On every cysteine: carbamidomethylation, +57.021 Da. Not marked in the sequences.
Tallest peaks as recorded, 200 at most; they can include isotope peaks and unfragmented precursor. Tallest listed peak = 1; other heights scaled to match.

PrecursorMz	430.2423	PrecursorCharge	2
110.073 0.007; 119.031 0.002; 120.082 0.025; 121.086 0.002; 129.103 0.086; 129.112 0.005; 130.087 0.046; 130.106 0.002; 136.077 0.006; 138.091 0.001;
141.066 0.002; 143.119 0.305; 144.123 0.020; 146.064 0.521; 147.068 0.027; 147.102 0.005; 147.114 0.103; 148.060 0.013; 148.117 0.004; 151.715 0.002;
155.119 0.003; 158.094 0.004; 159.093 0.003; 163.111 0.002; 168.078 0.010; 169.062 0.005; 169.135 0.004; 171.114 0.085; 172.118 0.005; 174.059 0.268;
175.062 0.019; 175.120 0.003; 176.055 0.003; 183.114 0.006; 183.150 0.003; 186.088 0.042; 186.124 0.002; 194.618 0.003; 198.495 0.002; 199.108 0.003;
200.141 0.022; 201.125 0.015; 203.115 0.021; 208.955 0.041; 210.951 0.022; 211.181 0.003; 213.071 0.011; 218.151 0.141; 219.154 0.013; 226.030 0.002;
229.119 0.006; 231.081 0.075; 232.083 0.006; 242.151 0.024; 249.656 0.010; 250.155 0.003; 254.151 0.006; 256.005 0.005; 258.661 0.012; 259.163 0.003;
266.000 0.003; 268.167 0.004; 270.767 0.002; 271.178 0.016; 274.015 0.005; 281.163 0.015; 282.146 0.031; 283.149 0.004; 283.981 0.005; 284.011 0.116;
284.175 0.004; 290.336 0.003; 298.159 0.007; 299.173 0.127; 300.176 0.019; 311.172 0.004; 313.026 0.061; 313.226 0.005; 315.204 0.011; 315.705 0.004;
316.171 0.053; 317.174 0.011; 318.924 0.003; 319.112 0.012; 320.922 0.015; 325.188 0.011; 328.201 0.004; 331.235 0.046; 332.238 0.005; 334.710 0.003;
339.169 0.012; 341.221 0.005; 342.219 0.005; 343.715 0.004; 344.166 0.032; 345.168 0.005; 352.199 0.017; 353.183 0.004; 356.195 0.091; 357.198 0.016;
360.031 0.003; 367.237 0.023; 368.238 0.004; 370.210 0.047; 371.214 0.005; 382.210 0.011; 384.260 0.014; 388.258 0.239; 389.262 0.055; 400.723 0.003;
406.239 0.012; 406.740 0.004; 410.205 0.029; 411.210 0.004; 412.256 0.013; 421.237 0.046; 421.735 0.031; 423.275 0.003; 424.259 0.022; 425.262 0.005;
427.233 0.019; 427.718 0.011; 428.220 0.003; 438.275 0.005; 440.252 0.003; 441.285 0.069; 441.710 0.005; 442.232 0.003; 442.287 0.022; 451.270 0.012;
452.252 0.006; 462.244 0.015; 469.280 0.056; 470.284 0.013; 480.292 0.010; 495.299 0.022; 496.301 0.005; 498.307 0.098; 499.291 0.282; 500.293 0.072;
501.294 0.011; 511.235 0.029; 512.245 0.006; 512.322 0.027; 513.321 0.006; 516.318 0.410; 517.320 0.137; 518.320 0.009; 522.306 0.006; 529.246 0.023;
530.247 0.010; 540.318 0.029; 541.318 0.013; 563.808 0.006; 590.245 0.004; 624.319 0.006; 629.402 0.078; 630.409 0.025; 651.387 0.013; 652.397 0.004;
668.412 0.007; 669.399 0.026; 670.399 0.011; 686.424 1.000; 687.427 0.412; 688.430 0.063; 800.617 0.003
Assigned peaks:
ion	m/z
y1-H2O	129.103
y1-NH3	130.087
y1-H2O+i	130.106
int(GI-CO)	143.119
int(GI-CO)+i	144.123
a1	146.064
a1+i	147.068
y1	147.114
y1+i	148.117
int(QG-CO)	158.094
int(GI)	171.114
int(GI)+i	172.118
b1	174.059
b1+i	175.062
int(QG)	186.088
y2-H2O	200.141
y2-NH3	201.125
b2-H2O	213.071
y2	218.151
y2+i	219.154
b2	231.081
b2+i	232.083
int(IQ)	242.151
y5²⁺	258.661
y5²⁺+i	259.163
int(GIQ)	299.173
int(GIQ)+i	300.176
y3-H2O	313.226
y6²⁺	315.204
y6²⁺+i	315.705
a3	316.171
a3+i	317.174
y3	331.235
y3+i	332.238
y7²⁺	343.715
b3	344.166
b3+i	345.168
int(GIQG)	356.195
int(GIQG)+i	357.198
int(QGLA)	370.210
int(QGLA)+i	371.214
y4	388.258
y4+i	389.262
int(IQGL)	412.256
p-H2O²⁺	421.237
p-H2O²⁺+i	421.735
y5-NH3	499.291
y5-NH3+i	500.293
y5-NH3+2i	501.294
b5-H2O	511.235
y5	516.318
y5+i	517.320
y5+2i	518.320
b5	529.246
b5+i	530.247
b6-H2O	624.319
y6	629.402
y6+i	630.409
y7-NH3	669.399
y7-NH3+i	670.399
y7	686.424
y7+i	687.427
y7+2i	688.430
Top candidate: (+42.01)-MGIQGLAK
Confidence: almost certain
Modifications: acetylation on the N-terminus | Elemental formula: C37H66N10O11S | Monoisotopic mass: 858.4633 Da | Precursor error: +7.8 ppm | Explained intensity: 81% | Cleavages seen: 7 of 7 | From protein: Flap endonuclease 1 (FEN1, P39748) | Position in protein: 1-8 | Taxon: Homo sapiens | Order taken from the database: none

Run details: Sample: Homo sapiens. The enzyme used for digestion was trypsin. The spectra were recorded with HCD fragmentation.